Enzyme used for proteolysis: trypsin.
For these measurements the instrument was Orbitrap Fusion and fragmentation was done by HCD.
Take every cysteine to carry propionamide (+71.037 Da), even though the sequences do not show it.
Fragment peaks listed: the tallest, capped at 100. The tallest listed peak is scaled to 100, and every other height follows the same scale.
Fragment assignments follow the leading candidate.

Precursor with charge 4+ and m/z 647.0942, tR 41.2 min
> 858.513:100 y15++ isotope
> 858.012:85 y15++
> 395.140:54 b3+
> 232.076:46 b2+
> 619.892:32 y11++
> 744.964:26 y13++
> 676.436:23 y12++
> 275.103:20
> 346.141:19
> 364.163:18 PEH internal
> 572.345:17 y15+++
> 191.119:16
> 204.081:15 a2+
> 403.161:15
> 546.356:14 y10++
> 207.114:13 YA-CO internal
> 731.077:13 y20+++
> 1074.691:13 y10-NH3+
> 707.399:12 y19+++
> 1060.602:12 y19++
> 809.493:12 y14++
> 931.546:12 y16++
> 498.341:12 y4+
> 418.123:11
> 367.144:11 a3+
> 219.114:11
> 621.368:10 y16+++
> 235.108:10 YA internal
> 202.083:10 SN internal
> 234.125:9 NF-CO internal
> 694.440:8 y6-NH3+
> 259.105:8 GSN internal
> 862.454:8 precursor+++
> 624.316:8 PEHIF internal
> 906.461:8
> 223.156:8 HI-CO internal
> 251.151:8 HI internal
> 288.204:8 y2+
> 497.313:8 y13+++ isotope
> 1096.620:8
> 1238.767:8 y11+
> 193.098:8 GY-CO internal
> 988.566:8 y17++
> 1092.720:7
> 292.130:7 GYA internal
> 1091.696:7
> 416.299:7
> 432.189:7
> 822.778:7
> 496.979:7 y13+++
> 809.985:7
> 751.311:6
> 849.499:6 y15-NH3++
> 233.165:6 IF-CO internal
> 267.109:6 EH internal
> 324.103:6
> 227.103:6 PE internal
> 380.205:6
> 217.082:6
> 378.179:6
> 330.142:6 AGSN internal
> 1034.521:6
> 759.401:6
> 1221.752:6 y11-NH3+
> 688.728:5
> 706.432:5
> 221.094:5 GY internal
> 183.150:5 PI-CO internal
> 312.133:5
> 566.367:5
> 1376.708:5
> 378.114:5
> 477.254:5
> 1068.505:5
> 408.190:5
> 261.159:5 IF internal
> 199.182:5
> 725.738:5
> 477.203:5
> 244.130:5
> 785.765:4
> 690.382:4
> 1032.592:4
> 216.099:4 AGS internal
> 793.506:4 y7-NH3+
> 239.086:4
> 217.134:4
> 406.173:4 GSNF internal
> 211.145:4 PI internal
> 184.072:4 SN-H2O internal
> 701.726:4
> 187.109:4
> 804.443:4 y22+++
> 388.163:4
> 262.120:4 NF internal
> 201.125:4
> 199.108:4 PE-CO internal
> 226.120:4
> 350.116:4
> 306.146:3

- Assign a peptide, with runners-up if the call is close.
  1. CGYAGSNFPEHIFPALVGRPIIR 0.99

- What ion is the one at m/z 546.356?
  For m/z 546.356, the assignment is y10++: the last 10 residues (PALVGRPIIR), charge 2+.

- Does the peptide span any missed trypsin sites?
  No.

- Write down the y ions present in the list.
  y2, y4, y10, y11, y12, y13, y14, y15, y16, y17, y19, y20 and y22.